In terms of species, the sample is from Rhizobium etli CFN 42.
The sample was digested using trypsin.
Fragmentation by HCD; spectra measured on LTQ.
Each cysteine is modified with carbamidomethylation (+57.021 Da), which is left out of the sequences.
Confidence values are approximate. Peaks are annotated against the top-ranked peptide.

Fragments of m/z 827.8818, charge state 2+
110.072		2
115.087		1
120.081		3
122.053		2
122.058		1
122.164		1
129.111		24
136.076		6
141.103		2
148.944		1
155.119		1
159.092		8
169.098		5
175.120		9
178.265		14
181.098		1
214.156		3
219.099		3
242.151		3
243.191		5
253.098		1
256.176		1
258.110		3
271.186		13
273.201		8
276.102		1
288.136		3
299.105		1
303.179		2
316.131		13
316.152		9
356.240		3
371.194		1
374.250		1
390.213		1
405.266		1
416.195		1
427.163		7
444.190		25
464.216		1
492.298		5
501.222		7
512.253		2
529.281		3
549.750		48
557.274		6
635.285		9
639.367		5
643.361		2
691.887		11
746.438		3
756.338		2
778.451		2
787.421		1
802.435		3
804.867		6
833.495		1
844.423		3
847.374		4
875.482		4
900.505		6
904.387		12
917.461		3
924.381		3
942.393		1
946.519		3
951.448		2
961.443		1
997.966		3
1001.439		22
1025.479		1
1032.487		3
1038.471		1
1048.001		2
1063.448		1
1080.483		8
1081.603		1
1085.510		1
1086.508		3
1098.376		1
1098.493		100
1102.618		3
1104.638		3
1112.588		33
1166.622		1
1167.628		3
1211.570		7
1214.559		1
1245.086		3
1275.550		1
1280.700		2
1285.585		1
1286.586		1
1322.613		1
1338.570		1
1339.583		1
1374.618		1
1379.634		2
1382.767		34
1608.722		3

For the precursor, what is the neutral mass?
Multiplying (m/z − 1.00728) by 2 gives a neutral mass of 1653.749 Da.

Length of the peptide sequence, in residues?
Length: 14 residues.

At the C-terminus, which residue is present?
Arginine, R.

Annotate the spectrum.
175.12: y1, 635.29: y5, 904.39: y8, 1001.44: y9, 501.22: y9(2+), 1098.49: y10, 549.75: y10(2+), 1211.57: y11, 316.13: b2, 444.19: b3, 557.27: b4, 1080.48: y10-18, 1322.61: y12-17, 427.16: b3-17, 288.14: a2, 416.20: a3, 529.28: a4, 214.16: int. QL-28, 242.15: int. QL, 258.11: int. EQ, 371.19: int. EQL, 464.22: int. PPGPD, 159.09: W immonium

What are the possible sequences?
WEQLPPGPDAEMER 99%

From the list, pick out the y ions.
y1, y5, y8, y9, y10 and y11.